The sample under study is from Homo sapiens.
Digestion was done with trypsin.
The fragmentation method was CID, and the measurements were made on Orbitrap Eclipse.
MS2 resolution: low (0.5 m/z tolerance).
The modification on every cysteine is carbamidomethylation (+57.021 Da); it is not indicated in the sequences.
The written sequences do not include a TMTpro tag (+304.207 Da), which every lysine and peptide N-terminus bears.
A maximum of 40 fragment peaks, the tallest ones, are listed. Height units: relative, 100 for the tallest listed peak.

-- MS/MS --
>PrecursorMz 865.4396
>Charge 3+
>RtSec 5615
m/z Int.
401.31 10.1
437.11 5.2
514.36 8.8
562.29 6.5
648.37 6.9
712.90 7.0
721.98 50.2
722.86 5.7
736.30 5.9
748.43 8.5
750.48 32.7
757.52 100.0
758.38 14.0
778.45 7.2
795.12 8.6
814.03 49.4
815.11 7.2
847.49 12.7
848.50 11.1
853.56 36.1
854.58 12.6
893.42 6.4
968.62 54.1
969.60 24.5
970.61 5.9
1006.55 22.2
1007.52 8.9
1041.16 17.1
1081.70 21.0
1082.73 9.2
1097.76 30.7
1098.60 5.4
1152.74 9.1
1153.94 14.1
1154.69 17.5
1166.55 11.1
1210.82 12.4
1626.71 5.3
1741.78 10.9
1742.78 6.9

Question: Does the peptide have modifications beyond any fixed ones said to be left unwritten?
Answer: Yes, it bears oxidation on M10.

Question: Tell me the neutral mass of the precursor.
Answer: Multiplying (m/z − 1.00728) by 3 gives a neutral mass of 2593.297 Da.

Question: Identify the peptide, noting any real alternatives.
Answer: GEASEDLCEM(ox)ALDPELLLLR [99%]

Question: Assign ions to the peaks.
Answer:
y3 401.31
y4 514.36
b3 562.29
b9++ 648.37
b10-H2O++ 712.90
b10++ 721.98
b11-H2O++ 748.43
a5 750.48
b11++ 757.52
b5 778.45
y13++ 795.12
b12++ 814.03
y7 853.56
y7 M+1 854.58
b6 893.42
y8 968.62
y8 M+1 969.60
b7 1006.55
b7 M+1 1007.52
b16++ 1041.16
y9 1081.70
y9 M+1 1082.73
b17++ 1097.76
y10 1152.74
b18++ 1153.94
b8 1166.55
b19++ 1210.82
b12 1626.71
b13 1741.78
b13 M+1 1742.78

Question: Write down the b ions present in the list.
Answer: b3, b5, b6, b7, b8, b9, b10, b11, b12, b13, b16, b17, b18 and b19.

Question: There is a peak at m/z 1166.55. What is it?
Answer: The ion at m/z 1166.55 is b8, corresponding to the first 8 residues (GEASEDLC), charge 1+.

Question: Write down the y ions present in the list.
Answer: y3, y4, y7, y8, y9, y10 and y13.